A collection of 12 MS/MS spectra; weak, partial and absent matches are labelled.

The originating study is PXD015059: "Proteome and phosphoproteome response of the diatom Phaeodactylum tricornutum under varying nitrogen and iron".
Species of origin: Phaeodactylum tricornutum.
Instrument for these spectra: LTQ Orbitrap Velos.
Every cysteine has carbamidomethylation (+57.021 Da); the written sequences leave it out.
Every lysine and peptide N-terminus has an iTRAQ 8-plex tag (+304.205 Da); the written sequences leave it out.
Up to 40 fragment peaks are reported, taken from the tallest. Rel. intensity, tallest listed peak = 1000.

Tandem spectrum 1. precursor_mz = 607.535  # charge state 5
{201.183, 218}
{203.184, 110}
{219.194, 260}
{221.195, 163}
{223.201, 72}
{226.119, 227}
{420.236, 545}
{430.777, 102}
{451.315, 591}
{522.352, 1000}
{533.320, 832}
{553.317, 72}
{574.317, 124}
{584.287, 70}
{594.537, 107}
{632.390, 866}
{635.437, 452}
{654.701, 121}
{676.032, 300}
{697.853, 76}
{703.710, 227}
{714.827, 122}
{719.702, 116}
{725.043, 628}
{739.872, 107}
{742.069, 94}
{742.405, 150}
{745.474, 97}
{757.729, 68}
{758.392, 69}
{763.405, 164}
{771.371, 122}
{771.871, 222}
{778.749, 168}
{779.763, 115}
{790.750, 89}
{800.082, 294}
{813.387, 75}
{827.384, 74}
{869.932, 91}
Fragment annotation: y_1 = 451.32, y_2 = 522.35, y_3 = 635.44, y_5^2 = 430.78, y_15^3 = 763.41, b_1 = 420.24, b_2 = 533.32, b_3 = 632.39, b_4 = 745.47, b_11^2 = 739.87, b_13^3 = 676.03, b_14^3 = 725.04, b_16^3 = 800.08, precursor-CH4SO^5 = 594.54, int. PQ = 226.12
Possible sequences:
- DIVINM(ox)SGRGDKDM(ox)PQIAK picked at isotope +1: 90%
- DIVIN(deam)M(ox)SGRGDKDM(ox)PQIAK: 5%
The 1 Da shift has two readings: isotope or deamidation.

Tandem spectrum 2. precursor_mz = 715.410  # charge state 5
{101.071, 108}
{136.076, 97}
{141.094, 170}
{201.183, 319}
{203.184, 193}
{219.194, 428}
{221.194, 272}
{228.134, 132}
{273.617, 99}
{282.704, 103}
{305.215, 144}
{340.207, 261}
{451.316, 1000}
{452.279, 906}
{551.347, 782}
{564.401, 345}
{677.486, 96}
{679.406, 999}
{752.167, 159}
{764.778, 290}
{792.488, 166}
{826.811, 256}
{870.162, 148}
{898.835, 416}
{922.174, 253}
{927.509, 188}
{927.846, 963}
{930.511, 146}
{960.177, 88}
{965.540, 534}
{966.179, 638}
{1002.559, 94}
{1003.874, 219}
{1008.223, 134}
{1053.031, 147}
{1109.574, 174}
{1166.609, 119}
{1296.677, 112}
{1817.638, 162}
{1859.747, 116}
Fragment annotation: y_1 = 451.32, y_2 = 564.40, y_2^2 = 282.70, y_3 = 677.49, y_10^2 = 930.51, y_11^3 = 764.78, y_13^3 = 826.81, y_15^3 = 898.84, y_17^3 = 965.54, y_18^3 = 1008.22, b_1 = 452.28, b_2 = 551.35, b_3 = 679.41, b_4 = 792.49, b_16^3 = 927.85, b_17^3 = 966.18, b_18^3 = 1003.87, int. VQ = 228.13, imm. Q = 101.07, tag ion = 305.22
Possible sequences:
- FVQISSESVKFKDEDEDLIK: 99%

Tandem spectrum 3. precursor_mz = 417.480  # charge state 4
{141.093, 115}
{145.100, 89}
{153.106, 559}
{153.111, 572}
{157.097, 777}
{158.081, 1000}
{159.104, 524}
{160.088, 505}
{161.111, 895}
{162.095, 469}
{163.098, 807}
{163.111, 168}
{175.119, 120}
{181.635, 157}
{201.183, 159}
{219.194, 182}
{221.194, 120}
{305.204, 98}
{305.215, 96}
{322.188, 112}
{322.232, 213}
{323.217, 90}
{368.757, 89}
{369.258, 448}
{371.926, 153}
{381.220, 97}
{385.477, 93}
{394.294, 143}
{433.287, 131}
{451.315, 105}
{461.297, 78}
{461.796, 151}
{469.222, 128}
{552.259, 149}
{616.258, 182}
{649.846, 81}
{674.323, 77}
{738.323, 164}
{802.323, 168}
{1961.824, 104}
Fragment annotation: -
Possible sequences: unknown

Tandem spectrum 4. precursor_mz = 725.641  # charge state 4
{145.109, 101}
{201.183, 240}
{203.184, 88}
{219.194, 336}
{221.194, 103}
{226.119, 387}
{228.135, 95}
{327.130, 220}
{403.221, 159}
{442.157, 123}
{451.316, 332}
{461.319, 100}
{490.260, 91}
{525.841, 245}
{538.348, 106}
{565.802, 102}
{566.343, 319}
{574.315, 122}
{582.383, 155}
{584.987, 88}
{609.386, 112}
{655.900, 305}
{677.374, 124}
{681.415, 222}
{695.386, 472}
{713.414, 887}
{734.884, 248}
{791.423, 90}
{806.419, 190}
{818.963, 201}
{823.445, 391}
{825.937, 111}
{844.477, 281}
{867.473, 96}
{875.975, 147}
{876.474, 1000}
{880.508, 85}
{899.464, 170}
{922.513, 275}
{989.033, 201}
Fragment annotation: y_1 = 451.32, y_2 = 566.34, y_3 = 695.39, y_4 = 823.45, y_5 = 922.51, y_7^2 = 574.32, b_3^2 = 461.32, b_4^2 = 525.84, b_5^2 = 582.38, b_6^2 = 655.90, b_7^2 = 713.41, b_9^2 = 818.96, b_10^2 = 876.47, b_12^2 = 989.03, y_3-H2O = 677.37, y_4-NH3 = 806.42, y_4-H2O^2 = 403.22, y_7-NH3^2 = 565.80, b_10-H2O^2 = 867.47, int. PQ = 226.12, int. QV = 228.14, int. DPN = 327.13, int. DPND = 442.16
Possible sequences:
- AKLELM(ox)DPNDPQVQEDK picked at isotope +1: 95%

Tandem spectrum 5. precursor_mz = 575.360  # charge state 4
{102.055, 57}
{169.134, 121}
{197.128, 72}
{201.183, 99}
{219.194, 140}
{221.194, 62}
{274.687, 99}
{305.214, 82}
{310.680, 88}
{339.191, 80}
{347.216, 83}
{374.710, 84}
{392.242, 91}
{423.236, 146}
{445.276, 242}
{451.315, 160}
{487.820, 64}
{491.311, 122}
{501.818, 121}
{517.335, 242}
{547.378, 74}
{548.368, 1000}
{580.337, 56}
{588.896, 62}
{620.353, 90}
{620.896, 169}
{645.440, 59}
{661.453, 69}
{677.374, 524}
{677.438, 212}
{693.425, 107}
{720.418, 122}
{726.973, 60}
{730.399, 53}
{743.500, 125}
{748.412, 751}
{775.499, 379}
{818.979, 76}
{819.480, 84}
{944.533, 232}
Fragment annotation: y_1 = 451.32, y_2 = 548.37, y_2^2 = 274.69, y_3 = 661.45, y_4^2 = 547.38, y_5^2 = 620.90, y_6^2 = 677.44, y_7^2 = 726.97, y_8^2 = 775.50, y_8^3 = 517.34, b_1 = 392.24, b_2 = 491.31, b_3 = 620.35, b_4 = 677.37, b_5 = 748.41, b_7 = 944.53, b_10^2 = 818.98, y_5-CH4SO^2 = 588.90, y_6-CH4SO^2 = 645.44, y_8-CH4SO^2 = 743.50, b_5-H2O = 730.40, a_5 = 720.42, int. PV-CO = 169.13, int. PV = 197.13, int. M(ox)K = 580.34, int. LM(ox)K = 693.43, imm. E = 102.06, tag ion = 305.21, b_10^2 iso1 = 819.48
Possible sequences:
- SVEGAPVLM(ox)KLPK picked at isotope +1: 99%

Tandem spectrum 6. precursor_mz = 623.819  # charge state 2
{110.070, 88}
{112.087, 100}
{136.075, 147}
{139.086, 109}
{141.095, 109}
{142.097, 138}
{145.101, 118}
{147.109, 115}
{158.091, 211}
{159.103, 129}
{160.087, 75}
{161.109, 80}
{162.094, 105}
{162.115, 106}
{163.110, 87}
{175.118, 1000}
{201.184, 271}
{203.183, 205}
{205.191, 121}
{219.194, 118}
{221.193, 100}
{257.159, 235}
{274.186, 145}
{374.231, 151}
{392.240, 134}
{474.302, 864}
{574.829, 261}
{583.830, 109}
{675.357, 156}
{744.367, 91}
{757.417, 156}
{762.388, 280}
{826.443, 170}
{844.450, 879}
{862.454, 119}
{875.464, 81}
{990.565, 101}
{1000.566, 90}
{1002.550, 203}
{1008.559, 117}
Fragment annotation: y_1 = 175.12, y_2 = 274.19, y_4 = 474.30, b_1 = 392.24, y_1-NH3 = 158.09, y_2-NH3 = 257.16, y_7-H3PO4 = 757.42, b_4-H3PO4 = 675.36, b_5-H3PO4 = 762.39, b_6-H3PO4 = 875.46, precursor-H3PO4^2 = 574.83, imm. R-NH3 = 112.09
Possible sequences:
- SVS(ph)DSIVR: 85%
- S(ph)VSDSIVR: 10%
The site of the modification is ambiguous.

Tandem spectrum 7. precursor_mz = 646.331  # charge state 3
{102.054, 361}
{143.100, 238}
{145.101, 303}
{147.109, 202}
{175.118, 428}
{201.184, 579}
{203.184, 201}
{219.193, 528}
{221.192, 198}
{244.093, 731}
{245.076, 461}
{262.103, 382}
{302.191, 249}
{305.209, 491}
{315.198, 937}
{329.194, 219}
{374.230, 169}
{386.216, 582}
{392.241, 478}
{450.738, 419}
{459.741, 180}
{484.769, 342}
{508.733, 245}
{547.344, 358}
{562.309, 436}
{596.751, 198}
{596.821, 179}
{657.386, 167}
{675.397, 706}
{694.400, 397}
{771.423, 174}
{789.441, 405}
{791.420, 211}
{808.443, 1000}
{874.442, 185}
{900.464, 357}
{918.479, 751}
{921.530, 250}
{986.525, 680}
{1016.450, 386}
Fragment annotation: y_2 = 262.10, y_3 = 694.40, y_4 = 808.44, y_5 = 921.53, b_1 = 392.24, b_6 = 1016.45, y_2-H2O = 244.09, y_2-NH3 = 245.08, y_4-NH3 = 791.42, b_3-H3PO4 = 562.31, b_4-H3PO4 = 675.40, b_5-H3PO4 = 789.44, b_6-H3PO4 = 918.48, int. NK = 547.34, imm. E = 102.05, tag ion = 305.21
Possible sequences:
- STS(ph)LNEINKQD: 85%
- ST(ph)SLNEINKQD: 10%
The site of the modification is ambiguous.

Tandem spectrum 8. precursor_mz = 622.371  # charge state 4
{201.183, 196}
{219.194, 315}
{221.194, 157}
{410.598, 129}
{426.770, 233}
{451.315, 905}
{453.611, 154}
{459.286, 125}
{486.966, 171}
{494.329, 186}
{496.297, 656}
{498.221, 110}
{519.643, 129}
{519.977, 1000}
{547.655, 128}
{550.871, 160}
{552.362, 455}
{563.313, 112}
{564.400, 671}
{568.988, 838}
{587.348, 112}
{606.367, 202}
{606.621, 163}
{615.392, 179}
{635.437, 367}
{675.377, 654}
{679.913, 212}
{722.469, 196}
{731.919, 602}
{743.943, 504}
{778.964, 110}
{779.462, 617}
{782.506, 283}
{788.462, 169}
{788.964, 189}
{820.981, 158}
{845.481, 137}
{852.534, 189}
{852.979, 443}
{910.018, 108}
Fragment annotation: y_1 = 451.32, y_2 = 564.40, y_3 = 635.44, y_4 = 782.51, b_3^2 = 494.33, b_4^2 = 550.87, b_5^2 = 615.39, b_5^3 = 410.60, b_6^2 = 679.91, b_6^3 = 453.61, b_7^2 = 743.94, b_7^3 = 496.30, b_8^2 = 779.46, b_8^3 = 519.98, b_9^2 = 852.98, b_9^3 = 568.99, precursor-CH4SO^4 = 606.37, precursor-CH4SO^4 iso1 = 606.62
Possible sequences:
- LKHLEEQAM(ox)FALK: 99%

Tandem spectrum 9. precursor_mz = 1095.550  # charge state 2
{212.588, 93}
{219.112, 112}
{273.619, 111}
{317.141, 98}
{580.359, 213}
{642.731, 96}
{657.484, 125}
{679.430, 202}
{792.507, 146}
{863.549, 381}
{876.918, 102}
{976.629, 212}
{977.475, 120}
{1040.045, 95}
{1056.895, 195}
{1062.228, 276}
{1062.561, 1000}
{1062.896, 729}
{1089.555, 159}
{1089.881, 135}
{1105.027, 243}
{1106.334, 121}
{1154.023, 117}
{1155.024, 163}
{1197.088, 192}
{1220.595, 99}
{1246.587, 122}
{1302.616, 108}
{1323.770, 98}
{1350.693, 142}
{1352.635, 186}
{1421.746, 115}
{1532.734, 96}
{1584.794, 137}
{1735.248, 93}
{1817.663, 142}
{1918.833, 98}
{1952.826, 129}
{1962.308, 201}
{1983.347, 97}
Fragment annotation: -
Possible sequences: none found

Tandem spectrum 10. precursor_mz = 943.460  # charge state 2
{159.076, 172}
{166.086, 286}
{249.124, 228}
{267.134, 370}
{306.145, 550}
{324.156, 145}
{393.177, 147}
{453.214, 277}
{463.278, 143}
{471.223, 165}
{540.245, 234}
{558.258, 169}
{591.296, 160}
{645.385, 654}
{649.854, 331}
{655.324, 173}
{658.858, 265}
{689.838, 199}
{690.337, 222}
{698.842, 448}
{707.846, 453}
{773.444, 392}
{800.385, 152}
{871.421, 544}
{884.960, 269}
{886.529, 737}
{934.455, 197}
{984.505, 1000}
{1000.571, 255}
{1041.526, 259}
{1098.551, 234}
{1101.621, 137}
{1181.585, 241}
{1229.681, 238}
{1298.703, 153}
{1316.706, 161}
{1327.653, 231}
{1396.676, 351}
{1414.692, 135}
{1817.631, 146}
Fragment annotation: y_1 = 166.09, y_2 = 267.13, y_3 = 324.16, y_4 = 471.22, y_5 = 558.26, b_2 = 463.28, b_5 = 800.39, b_6 = 871.42, b_7 = 984.51, b_8 = 1041.53, b_9 = 1098.55, b_11 = 1327.65, b_12 = 1414.69, y_2-H2O = 249.12, y_3-H2O = 306.15, y_4-H2O = 453.21, y_5-H2O = 540.25, b_4-H3PO4 = 645.39, b_6-H3PO4 = 773.44, b_7-H3PO4 = 886.53, b_9-H3PO4 = 1000.57, b_10-H3PO4 = 1101.62, b_10-H2O = 1181.59, b_11-H3PO4 = 1229.68, b_12-H3PO4 = 1316.71, b_12-H2O = 1396.68, int. GT = 159.08, int. SFGT = 393.18
Possible sequences:
- SAS(ph)IGALGGTQSFGTF picked at isotope +1: 99%

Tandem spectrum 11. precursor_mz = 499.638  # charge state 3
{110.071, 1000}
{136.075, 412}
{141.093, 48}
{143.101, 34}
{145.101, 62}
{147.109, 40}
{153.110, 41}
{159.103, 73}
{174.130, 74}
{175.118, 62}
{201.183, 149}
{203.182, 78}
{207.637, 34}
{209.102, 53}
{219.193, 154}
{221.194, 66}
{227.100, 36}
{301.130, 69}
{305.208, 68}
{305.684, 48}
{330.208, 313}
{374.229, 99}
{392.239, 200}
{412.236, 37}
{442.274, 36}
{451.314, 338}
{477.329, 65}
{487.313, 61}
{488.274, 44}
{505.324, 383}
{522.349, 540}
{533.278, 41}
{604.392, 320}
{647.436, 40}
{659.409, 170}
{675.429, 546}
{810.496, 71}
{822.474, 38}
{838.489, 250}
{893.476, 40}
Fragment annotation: y_1 = 451.31, y_2 = 522.35, y_3 = 659.41, y_3^2 = 330.21, y_4 = 822.47, b_1 = 392.24, b_2 = 505.32, b_3 = 604.39, b_4 = 675.43, b_5 = 838.49, b_6^2 = 488.27, b_2-H2O = 487.31, a_2 = 477.33, a_4 = 647.44, a_5 = 810.50, int. HA = 209.10, int. YH = 301.13, imm. H = 110.07, imm. Y = 136.08, tag ion = 305.21
Possible sequences:
- SIVAYHAK: 99%

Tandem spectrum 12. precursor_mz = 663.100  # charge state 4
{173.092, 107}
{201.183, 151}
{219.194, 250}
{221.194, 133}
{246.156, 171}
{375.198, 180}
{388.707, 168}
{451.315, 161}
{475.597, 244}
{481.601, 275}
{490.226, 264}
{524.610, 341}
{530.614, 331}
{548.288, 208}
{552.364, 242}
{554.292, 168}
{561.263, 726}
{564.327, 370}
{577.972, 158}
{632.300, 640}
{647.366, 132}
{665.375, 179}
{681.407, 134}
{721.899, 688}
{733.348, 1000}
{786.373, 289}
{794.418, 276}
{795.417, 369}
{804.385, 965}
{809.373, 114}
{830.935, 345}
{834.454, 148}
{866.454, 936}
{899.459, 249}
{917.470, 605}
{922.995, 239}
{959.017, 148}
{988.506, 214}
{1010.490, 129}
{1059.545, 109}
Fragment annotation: y_2 = 246.16, y_3 = 375.20, y_4 = 490.23, y_5 = 561.26, y_6 = 632.30, y_7 = 733.35, y_8 = 804.39, y_9 = 917.47, y_10 = 988.51, y_11 = 1059.55, b_3 = 564.33, b_4 = 665.38, b_5 = 794.42, b_7 = 1010.49, b_8^2 = 721.90, b_9^2 = 795.42, b_10^2 = 830.94, b_11^2 = 866.45, b_12^2 = 923.00, y_8-H2O = 786.37, y_9-H2O = 899.46, b_4-H2O = 647.37, int. TA = 173.09
Possible sequences:
- STATETDKM(ox)AALATAADEAR picked at isotope +1: 99%